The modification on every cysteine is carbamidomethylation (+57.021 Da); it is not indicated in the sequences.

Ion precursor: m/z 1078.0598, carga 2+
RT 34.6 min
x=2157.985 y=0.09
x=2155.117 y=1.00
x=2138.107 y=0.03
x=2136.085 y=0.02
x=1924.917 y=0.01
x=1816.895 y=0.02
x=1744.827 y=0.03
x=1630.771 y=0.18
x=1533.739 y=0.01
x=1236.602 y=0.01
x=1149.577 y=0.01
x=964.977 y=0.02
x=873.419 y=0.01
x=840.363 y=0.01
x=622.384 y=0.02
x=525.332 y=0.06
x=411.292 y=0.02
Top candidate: LILANPPEASPVLSGDDATFK, probability 0.90
Mods: none
Chemical formula: C97H155N23O32
Mass error: -7.3 ppm
Bonds covered: 7 of 20
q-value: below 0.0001
Taxon: Periconia digitata
Order taken from the database: L3-A4, P7-A9, P11-L13, S14-K21
Annotation: 840.36 -> y8 | 1149.58 -> y11 | 1236.60 -> y12 | 1533.74 -> y15 | 1630.77 -> y16 | 1744.83 -> y17 | 964.98 -> y19^2 | 411.29 -> b4 | 525.33 -> b5 | 622.38 -> b6 | 2155.12 -> precursor

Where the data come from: Sample species: Periconia digitata. For digestion, trypsin was used. The measurements were made on timsTOF Pro.